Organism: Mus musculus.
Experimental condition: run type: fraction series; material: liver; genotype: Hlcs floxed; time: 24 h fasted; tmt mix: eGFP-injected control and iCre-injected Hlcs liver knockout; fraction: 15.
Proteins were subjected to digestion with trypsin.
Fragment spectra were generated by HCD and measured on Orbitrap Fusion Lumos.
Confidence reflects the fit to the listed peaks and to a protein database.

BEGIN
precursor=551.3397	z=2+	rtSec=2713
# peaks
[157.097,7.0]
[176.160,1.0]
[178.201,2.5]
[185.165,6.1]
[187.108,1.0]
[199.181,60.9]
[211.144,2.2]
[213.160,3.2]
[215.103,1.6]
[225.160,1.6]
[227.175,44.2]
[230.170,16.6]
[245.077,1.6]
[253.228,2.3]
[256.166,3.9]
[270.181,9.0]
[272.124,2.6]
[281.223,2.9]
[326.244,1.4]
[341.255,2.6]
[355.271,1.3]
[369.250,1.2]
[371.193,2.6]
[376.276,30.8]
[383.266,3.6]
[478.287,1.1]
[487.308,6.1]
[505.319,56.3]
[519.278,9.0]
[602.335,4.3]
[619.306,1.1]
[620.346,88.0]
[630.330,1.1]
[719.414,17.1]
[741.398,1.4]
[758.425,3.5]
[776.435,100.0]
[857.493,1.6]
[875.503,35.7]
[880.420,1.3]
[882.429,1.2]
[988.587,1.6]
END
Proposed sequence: LLVGVDEK[TMT6plex]
Probability correct: 99%
Modified residues: a TMT 6/10/11-plex tag on K8
Theoretical neutral mass: 1100.6644 Da
Precursor error: +0.4 ppm
Bond coverage: 7 of 7
From protein: ATP-citrate synthase (Acly, Q91V92)
Position in protein: 152-159
Measured neutral mass: 1100.665 Da
Residues the ladder does not order: none
Fragment assignments: 157.097 is int VG, 185.165 is int LV-CO, 187.108 is int VD-CO, 199.181 is a2, 213.160 is int LV, 215.103 is int VD, 227.175 is b2, 230.170 is tag ion, 245.077 is int DE, 256.166 is int VGV, 270.181 is int LVG, 272.124 is int GVD, 326.244 is b3, 355.271 is a4, 369.250 is int LVGV, 371.193 is int VGVD, 376.276 is y1, 383.266 is b4, 487.308 is y2-H2O, 505.319 is y2, 602.335 is y3-H2O, 620.346 is y3, 719.414 is y4, 758.425 is y5-H2O, 776.435 is y5, 857.493 is y6-H2O, 875.503 is y6, 988.587 is y7